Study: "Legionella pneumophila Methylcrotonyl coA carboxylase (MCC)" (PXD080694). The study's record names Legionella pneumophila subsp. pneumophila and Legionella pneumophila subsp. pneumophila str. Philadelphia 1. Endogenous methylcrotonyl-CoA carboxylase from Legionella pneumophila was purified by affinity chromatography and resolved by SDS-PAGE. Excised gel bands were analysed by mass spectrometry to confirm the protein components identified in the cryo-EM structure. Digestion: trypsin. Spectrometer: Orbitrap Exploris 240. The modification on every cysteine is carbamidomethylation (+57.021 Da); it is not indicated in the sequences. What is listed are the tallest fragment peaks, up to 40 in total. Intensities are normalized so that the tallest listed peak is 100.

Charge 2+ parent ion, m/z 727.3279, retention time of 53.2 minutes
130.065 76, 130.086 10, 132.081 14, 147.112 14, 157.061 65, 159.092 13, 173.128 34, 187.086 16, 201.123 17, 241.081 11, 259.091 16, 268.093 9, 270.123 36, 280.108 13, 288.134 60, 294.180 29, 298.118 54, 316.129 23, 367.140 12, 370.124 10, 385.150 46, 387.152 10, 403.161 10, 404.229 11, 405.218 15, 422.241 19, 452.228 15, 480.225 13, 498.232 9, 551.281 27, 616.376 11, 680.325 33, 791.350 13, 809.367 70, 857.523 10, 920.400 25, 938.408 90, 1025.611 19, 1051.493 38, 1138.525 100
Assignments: 147.112 is y(1) +K; 294.180 is y(2) +F; 422.241 is y(3) +Q; 551.281 is y(4) +E; 680.325 is y(5) +E; 809.367 is y(6) +E; 938.408 is y(7) +E; 1051.493 is y(8) +L; 1138.525 is y(9) +S; 316.129 is b(2) +EW; 403.161 is b(3) +S; 130.086 is y(1)-NH3; 404.229 is y(3)-H2O; 791.350 is y(6)-H2O; 920.400 is y(7)-H2O; 298.118 is b(2)-H2O; 385.150 is b(3)-H2O; 498.232 is b(4)-H2O; 288.134 is a(2); 173.128 is int SL-CO; 201.123 is int SL; 241.081 is int EE-H2O; 259.091 is int EE; 387.152 is int EEQ; 159.092 is W immonium
Best match: EWSLEEEEQFK
Assignment confidence: very strong, 99%
Competing matches: none close
Formula: C65H92N14O24
Bonds covered: 9 of 10
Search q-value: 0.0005
Protein match: Propionyl CoA carboxylase beta subunit (lpg1827, Q5ZUH1)
Residues: 468-478
Organism: Legionella pneumophila
Observed mass: 1452.641 Da